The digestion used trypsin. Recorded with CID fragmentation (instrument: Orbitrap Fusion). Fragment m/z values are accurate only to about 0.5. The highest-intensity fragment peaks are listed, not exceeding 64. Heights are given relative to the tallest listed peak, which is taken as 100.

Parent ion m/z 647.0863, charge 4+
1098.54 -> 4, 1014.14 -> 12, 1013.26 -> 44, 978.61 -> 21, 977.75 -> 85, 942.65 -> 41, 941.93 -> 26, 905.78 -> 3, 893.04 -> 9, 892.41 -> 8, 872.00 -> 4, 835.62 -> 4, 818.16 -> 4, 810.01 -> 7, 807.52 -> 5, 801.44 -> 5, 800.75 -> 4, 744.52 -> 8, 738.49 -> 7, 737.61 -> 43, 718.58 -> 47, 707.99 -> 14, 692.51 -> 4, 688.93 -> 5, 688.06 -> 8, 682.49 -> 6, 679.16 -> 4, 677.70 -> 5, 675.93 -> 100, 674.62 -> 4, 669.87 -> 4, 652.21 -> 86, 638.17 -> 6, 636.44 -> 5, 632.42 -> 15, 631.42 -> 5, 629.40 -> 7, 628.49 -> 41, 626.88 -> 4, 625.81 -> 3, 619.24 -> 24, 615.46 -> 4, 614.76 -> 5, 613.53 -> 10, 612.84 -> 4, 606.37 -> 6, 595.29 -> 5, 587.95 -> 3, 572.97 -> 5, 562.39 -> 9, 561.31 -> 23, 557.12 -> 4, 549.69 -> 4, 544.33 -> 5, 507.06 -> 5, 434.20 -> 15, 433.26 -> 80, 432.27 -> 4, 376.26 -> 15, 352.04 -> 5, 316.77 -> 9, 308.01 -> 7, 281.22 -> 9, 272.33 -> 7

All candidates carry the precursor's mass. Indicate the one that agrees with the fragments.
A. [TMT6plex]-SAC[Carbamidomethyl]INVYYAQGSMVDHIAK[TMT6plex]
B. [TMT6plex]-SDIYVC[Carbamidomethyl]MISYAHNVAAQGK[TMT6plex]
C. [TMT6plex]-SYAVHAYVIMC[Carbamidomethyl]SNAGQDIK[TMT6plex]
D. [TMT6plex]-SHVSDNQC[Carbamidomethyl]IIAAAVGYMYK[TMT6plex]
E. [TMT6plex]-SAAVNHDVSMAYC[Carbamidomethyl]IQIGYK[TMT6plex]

Selected: B, [TMT6plex]-SDIYVC[Carbamidomethyl]MISYAHNVAAQGK[TMT6plex].

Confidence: 0.95
Fragment assignments: {"977.75": "b15++", "433.26": "y2", "1013.26": "b16++", "941.93": "b14++", "561.31": "y3", "434.20": "y2 M+1", "376.26": "y1", "632.42": "y4", "562.39": "y3 M+1", "281.22": "y3++", "316.77": "y4++", "688.06": "y11++", "892.41": "b13++", "744.52": "y12++", "810.01": "y13++", "544.33": "y3-NH3", "807.52": "b5", "835.62": "b12++", "1098.54": "b7", "432.27": "b2"}